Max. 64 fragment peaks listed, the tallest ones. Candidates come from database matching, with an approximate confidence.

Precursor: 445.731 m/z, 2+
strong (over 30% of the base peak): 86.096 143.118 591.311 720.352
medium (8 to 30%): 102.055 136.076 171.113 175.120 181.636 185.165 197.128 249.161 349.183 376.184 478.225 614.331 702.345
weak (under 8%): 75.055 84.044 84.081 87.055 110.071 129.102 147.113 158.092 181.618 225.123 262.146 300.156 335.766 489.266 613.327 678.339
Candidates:
  GIELESSR (99%)
Share of listed intensity explained: 69%
Backbone bonds with an ion: 5 of 7
Neutral mass: 889.447 Da
Termini: one end was not made by the enzyme
Matched peaks: y1 = 175.120, y3 = 349.183, y4 = 478.225, y5 = 591.311, y6 = 720.352, b2 = 171.113, b3 = 300.156, y1-NH3 = 158.092, y6-H2O = 702.345, a2 = 143.118, E-H2O immonium = 84.044, L/I immonium = 86.096, E immonium = 102.055

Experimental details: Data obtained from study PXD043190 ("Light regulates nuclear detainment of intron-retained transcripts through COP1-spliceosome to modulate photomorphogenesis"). The analysed material came from Arabidopsis thaliana. The sample: genotype: DCS2 overexpression (YFP tag); treatment: immunoprecipitation bait DCS2 (YFP tag). Enzyme used for proteolysis: trypsin. Measured on Orbitrap Fusion (HCD).